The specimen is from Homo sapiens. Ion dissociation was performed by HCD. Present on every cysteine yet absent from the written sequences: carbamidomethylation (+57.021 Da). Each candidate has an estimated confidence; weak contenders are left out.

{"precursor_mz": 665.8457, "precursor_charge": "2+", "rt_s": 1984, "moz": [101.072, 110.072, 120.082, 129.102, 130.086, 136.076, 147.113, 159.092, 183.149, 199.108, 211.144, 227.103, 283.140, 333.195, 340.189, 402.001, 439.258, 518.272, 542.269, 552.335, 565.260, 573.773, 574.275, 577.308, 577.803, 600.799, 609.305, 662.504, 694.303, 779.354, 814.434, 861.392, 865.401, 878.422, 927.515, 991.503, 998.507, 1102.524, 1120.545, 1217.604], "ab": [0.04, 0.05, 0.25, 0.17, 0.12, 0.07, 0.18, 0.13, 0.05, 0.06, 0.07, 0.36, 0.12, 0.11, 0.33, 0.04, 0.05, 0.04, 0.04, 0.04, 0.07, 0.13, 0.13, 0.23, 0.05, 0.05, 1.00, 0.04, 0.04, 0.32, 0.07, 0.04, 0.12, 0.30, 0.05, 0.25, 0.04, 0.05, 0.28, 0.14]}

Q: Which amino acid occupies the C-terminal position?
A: Lysine, K.

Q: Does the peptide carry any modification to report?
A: Yes. The peptide carries the following: oxidation on M7.

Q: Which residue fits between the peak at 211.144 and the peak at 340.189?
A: Here the gap is 129.045, a match for glutamate (E) with its residue mass of 129.043.

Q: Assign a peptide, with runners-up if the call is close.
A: IPELVNM(ox)GQWK [confident]

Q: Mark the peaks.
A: 101.072: Q immonium | 129.102: y1-H2O | 130.086: y1-NH3 | 147.113: y1 | 159.092: W immonium | 183.149: a2 | 199.108: int(PE-CO) | 211.144: b2 | 227.103: int(PE) | 333.195: y2 | 340.189: b3 | 439.258: int(PELV) | 518.272: y4 | 552.335: b5 | 577.308: y10-CH4SO^2+ | 600.799: y10-NH3^2+ | 609.305: y10^2+ | 779.354: y6 | 861.392: y7-NH3 | 878.422: y7 | 991.503: y8 | 998.507: b9 | 1102.524: y9-H2O | 1120.545: y9 | 1217.604: y10

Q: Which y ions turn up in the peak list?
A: y1, y2, y4, y6, y7, y8, y9 and y10.